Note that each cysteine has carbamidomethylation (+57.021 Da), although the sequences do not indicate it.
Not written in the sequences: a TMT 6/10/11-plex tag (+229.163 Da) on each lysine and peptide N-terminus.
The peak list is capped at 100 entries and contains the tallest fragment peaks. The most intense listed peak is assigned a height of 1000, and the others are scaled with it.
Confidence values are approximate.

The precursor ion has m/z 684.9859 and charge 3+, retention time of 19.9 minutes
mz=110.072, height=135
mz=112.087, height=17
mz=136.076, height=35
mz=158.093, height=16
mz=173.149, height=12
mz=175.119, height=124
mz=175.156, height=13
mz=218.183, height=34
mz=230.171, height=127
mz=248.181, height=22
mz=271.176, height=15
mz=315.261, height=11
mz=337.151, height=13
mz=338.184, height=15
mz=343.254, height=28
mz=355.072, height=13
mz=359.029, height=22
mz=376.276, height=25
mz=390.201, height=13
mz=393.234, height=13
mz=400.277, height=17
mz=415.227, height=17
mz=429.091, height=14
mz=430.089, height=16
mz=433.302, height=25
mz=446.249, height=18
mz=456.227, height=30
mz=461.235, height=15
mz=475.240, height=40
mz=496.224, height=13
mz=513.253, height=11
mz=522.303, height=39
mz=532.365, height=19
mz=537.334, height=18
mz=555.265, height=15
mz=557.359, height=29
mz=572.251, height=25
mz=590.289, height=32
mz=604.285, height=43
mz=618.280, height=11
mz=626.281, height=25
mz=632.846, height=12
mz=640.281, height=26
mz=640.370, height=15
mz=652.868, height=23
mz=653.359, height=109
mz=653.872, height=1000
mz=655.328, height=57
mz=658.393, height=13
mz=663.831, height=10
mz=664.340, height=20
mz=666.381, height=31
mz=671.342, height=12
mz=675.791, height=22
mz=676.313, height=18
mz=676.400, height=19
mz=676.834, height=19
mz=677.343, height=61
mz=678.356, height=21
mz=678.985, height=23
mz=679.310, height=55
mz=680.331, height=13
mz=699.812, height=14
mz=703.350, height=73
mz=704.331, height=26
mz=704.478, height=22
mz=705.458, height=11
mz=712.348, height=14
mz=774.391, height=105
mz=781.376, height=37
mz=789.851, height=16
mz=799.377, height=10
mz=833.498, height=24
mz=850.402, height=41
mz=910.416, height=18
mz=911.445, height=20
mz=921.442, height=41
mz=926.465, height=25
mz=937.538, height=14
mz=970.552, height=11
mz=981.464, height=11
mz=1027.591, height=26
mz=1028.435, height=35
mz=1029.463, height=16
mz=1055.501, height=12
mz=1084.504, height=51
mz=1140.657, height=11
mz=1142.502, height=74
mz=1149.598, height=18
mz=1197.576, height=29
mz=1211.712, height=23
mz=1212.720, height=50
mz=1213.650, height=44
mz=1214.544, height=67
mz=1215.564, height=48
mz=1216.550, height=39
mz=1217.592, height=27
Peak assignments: 110.072 [immonium H], 230.171 [cleaved tag], 175.119 [y1], 774.391 [y6], 1142.502 [b9], 703.350 [y5], 655.328 [b3], 679.310 [p-NH3 3+], 604.285 [y4], 475.240 [y3], 781.376 [b5-H2O], 136.076 [immonium Y], 1028.435 [b8], 456.227 [y7 2+], 640.281 [b10 2+], 678.985 [p-H2O 3+], 675.791 [b11 2+], 911.445 [y7], 112.087 [immonium R-NH3], 789.851 [b13 2+], 158.093 [y1-NH3], 338.184 [y2], 712.348 [b4], 699.812 [y13 2+], 393.234 [b1], 513.253 [y8 2+], 799.377 [b5]
Assignment: YFDGSGGN(deam)NHAVEHYR (80%) or YFDGSGGNN(deam)HAVEHYR (15%)
The fragments leave the site open.
From protein: Ubiquitin carboxyl-terminal hydrolase (Usp5, A6ILL7)
Measured neutral mass: 2051.936 Da

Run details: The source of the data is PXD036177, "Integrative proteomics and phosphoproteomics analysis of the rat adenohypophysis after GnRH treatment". Sample origin: Rattus norvegicus. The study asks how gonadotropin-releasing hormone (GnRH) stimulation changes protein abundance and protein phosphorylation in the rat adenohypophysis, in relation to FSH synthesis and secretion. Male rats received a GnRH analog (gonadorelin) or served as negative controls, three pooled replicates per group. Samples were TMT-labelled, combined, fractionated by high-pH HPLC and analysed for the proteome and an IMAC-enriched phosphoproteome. Sample conditions: material: adenohypophysis; multiplexed conditions: negative control and GnRH (gonadorelin) treated. Enzymatic digestion was performed using trypsin. Fragmentation was carried out by HCD, with Q Exactive HF as the instrument.